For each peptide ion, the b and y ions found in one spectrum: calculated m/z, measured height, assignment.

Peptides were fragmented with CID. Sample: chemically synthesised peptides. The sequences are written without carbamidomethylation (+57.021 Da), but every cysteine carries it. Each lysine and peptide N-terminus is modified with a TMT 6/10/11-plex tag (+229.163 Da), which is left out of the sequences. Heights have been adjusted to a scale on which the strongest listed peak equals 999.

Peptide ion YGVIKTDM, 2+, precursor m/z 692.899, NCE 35
393.234 40 = b1
450.255 30 = b2
468.275 20 = y6++
496.786 20 = y7++
510.336 80 = b5++
549.323 60 = b3
560.860 50 = b6++
618.374 999 = b7++
662.407 70 = b4
723.391 50 = y4
836.475 70 = y5
935.543 20 = y6
992.565 100 = y7

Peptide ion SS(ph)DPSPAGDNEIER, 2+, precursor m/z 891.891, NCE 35
317.202 20 = b1
417.246 30 = y3
484.201 50 = b2
500.738 20 = y9++
599.228 440 = b3
660.331 250 = y5
775.358 20 = y6
783.312 20 = b5
832.380 40 = y7
951.402 20 = b7
1000.469 90 = y9
1008.424 10 = b8
1087.501 10 = y10
1123.451 120 = b9
1184.554 999 = y11
1299.581 90 = y12
1366.536 10 = b11
1479.620 10 = b12
1608.663 20 = b13

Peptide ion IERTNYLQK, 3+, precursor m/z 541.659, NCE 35
188.642 30 = y1++
252.671 10 = y2++
309.213 20 = y3++
314.703 90 = b3++
343.254 110 = b1
365.226 20 = b4++
376.276 480 = y1
390.744 10 = y4++
422.248 180 = b5++
447.766 20 = y5++
472.297 220 = b2
498.290 20 = y6++
503.780 120 = b6++
504.334 999 = y2
560.322 120 = b7++
576.340 140 = y7++
617.418 420 = y3
624.351 330 = b8++
628.398 20 = b3
640.862 210 = y8++
729.446 20 = b4
780.482 120 = y4
843.489 30 = b5
894.525 50 = y5
995.572 50 = y6
1006.552 30 = b6
1119.636 40 = b7
1247.695 30 = b8

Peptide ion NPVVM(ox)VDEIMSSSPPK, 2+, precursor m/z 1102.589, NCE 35
344.213 143 = b1
376.276 285 = y1
441.266 48 = b2
473.328 143 = y2
540.334 190 = b3
570.381 999 = y3
639.403 380 = b4
657.413 238 = y4
744.445 143 = y5
786.438 48 = b5
831.477 190 = y6
832.925 48 = y13++
885.507 48 = b6
930.986 95 = y15++
962.518 143 = y7
1000.534 143 = b7
1075.602 143 = y8
1129.576 95 = b8
1204.645 143 = y9
1242.660 95 = b9
1319.671 95 = y10
1373.701 95 = b10
1418.740 48 = y11
1547.765 48 = b12
1565.775 143 = y12
1634.797 190 = b13
1664.844 48 = y13
1860.965 143 = y15

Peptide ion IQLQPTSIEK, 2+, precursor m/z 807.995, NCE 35
343.254 150 = b1
376.276 160 = y1
471.313 270 = b2
505.318 110 = y2
584.397 260 = b3
618.402 50 = y3
705.434 70 = y4
712.456 829 = b4
903.535 999 = y6
910.556 30 = b6
997.588 40 = b7
1031.593 150 = y7
1110.672 50 = b8
1144.677 170 = y8
1239.715 130 = b9
1272.736 180 = y9

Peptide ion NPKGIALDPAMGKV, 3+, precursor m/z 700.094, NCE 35
344.213 40 = b1
399.766 30 = b3++
416.252 10 = y6++
428.276 20 = b4++
484.818 70 = b5++
520.337 70 = b6++
532.366 50 = y3
576.879 100 = b7++
634.392 999 = b8++
650.878 20 = y11++
663.406 50 = y4
682.919 10 = b9++
718.437 40 = b10++
734.443 20 = y5
783.958 20 = b11++
831.496 589 = y6
878.034 90 = y13++
946.523 40 = y7
1059.607 20 = y8
1130.644 20 = y9
1267.777 30 = b8